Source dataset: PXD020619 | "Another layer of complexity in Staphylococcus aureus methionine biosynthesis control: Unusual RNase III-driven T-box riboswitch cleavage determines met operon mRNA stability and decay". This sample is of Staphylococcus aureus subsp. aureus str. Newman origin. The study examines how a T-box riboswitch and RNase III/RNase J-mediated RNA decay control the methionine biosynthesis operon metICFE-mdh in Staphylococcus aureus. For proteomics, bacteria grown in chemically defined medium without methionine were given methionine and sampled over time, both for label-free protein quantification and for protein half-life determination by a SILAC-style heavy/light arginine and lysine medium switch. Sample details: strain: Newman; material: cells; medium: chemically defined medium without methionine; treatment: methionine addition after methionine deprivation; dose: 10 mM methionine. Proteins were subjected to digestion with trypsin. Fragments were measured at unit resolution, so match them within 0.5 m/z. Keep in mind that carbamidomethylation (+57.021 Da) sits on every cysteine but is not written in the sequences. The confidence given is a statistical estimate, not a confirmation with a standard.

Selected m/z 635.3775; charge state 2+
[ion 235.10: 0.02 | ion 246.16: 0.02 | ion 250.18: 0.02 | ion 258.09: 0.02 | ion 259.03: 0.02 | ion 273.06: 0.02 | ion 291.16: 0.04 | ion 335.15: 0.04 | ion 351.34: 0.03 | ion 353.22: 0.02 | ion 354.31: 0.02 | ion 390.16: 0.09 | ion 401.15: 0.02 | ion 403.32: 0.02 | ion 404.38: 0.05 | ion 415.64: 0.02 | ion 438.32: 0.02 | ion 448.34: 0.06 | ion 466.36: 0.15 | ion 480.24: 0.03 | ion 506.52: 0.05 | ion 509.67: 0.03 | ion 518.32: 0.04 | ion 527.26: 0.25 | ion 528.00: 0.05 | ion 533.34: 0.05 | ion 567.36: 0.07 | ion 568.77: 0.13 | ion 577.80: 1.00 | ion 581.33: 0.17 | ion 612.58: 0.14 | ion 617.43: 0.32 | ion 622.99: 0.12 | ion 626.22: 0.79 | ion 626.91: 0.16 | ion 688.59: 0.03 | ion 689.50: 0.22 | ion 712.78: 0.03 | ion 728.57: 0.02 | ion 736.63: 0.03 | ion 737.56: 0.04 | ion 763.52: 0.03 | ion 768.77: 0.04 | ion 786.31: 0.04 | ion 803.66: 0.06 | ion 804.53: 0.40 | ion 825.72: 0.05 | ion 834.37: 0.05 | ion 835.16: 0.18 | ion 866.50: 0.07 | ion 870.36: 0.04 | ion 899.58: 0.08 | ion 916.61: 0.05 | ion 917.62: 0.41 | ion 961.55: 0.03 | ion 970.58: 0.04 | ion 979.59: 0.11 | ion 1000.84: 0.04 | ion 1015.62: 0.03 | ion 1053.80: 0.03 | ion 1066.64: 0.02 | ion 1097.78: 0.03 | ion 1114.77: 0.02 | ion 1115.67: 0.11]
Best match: DTK(+8)IDGVEIK(+8)K(+8)
Conf.: confident, 99%
Modifications: a heavy SILAC label on K3, a heavy SILAC label on K10 and a heavy SILAC label on K11 | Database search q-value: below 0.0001 | Species: Staphylococcus aureus | Neutral mass: 1268.740 Da | Order not shown by the fragments: G6-V7
Fragment annotation:
[ion 235.10: 0.02 [?] | ion 246.16: 0.02 [?] | ion 250.18: 0.02 [?] | ion 258.09: 0.02 [?] | ion 259.03: 0.02 [?] | ion 273.06: 0.02 [?] | ion 291.16: 0.04 [?] | ion 335.15: 0.04 [b3-18] | ion 351.34: 0.03 [?] | ion 353.22: 0.02 [b3] | ion 354.31: 0.02 [?] | ion 390.16: 0.09 [?] | ion 401.15: 0.02 [?] | ion 403.32: 0.02 [?] | ion 404.38: 0.05 [y3] | ion 415.64: 0.02 [?] | ion 438.32: 0.02 [a4] | ion 448.34: 0.06 [b4-18] | ion 466.36: 0.15 [b4] | ion 480.24: 0.03 [?] | ion 506.52: 0.05 [?] | ion 509.67: 0.03 [?] | ion 518.32: 0.04 [?] | ion 527.26: 0.25 [y9(2+)] | ion 528.00: 0.05 [?] | ion 533.34: 0.05 [y4] | ion 567.36: 0.07 [?] | ion 568.77: 0.13 [?] | ion 577.80: 1.00 [y10(2+)] | ion 581.33: 0.17 [b5] | ion 612.58: 0.14 [?] | ion 617.43: 0.32 [?] | ion 622.99: 0.12 [?] | ion 626.22: 0.79 [prec-18(2+)] | ion 626.91: 0.16 [?] | ion 688.59: 0.03 [?] | ion 689.50: 0.22 [y6] | ion 712.78: 0.03 [?] | ion 728.57: 0.02 [?] | ion 736.63: 0.03 [?] | ion 737.56: 0.04 [b7] | ion 763.52: 0.03 [?] | ion 768.77: 0.04 [?] | ion 786.31: 0.04 [?] | ion 803.66: 0.06 [?] | ion 804.53: 0.40 [y7] | ion 825.72: 0.05 [?] | ion 834.37: 0.05 [?] | ion 835.16: 0.18 [?] | ion 866.50: 0.07 [b8] | ion 870.36: 0.04 [?] | ion 899.58: 0.08 [y8-18] | ion 916.61: 0.05 [?] | ion 917.62: 0.41 [y8] | ion 961.55: 0.03 [b9-18] | ion 970.58: 0.04 [?] | ion 979.59: 0.11 [b9] | ion 1000.84: 0.04 [?] | ion 1015.62: 0.03 [?] | ion 1053.80: 0.03 [y9] | ion 1066.64: 0.02 [?] | ion 1097.78: 0.03 [?] | ion 1114.77: 0.02 [?] | ion 1115.67: 0.11 [b10]]